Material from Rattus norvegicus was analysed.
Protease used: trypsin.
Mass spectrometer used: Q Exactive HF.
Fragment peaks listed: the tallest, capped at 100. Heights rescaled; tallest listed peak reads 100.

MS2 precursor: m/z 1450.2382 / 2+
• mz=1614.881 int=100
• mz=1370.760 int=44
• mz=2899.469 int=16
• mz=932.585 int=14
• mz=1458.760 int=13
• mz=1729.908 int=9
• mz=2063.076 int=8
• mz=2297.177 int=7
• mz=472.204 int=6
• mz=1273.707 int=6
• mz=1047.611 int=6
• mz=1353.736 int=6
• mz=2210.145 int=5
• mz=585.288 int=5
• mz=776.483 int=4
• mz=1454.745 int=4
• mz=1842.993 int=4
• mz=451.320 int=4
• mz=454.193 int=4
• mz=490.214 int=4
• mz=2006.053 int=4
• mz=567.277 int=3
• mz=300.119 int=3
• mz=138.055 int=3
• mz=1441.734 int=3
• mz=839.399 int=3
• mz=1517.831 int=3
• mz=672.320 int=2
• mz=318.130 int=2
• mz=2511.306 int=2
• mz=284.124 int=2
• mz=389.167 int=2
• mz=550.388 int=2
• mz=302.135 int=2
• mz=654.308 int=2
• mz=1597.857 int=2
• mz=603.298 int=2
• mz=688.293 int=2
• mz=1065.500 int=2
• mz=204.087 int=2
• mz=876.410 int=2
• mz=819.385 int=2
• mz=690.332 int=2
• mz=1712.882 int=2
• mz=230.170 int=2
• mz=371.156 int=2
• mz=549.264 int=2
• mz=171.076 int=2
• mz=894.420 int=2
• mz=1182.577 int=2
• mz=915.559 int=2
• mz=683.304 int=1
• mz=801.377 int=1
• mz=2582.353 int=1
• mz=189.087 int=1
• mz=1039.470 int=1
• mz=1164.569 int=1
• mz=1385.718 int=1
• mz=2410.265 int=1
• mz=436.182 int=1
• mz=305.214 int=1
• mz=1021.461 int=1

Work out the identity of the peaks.
1614.881 -> y11, 1370.760 -> y9, 2899.469 -> prec, 932.585 -> y5, 1729.908 -> y12, 2063.076 -> y15, 2297.177 -> y17, 472.204 -> b5-H2O, 1273.707 -> y8, 1047.611 -> y6, 1353.736 -> y9-NH3, 2210.145 -> y16, 585.288 -> b6-H2O, 776.483 -> y4, 1842.993 -> y13, 451.320 -> y1, 490.214 -> b5, 2006.053 -> y14, 300.119 -> b3-H2O, 1441.734 -> prec-NH3²⁺, 1517.831 -> y10, 672.320 -> b7-H2O, 318.130 -> b3, 2511.306 -> y19, 284.124 -> internal TEA-H2O, 389.167 -> b4, 550.388 -> y2, 302.135 -> internal TEA, 1597.857 -> y11-NH3, 603.298 -> b6, 876.410 -> b9-H2O, 819.385 -> b8-H2O, 690.332 -> b7, 1712.882 -> y12-NH3, 371.156 -> b4-H2O, 171.076 -> b2-H2O, 894.420 -> b9, 915.559 -> y5-NH3, 683.304 -> internal PFPPED, 2582.353 -> y20, 189.087 -> b2, 1039.470 -> b10-H2O, 2410.265 -> y18, 305.214 -> whole tag

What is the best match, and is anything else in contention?
STEATLSFGYLDPFPPEDRPEVK(+304.21)
ID confidence: firm

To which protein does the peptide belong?
Contactin-1 (Cntn1, Q63198), residues 125 to 147.

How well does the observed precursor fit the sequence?
m/z (calc) = 1450.2379; error = +0.2 ppm.

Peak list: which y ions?
y1, y2, y4, y5, y6, y8, y9, y10, y11, y12, y13, y14, y15, y16, y17, y18, y19 and y20.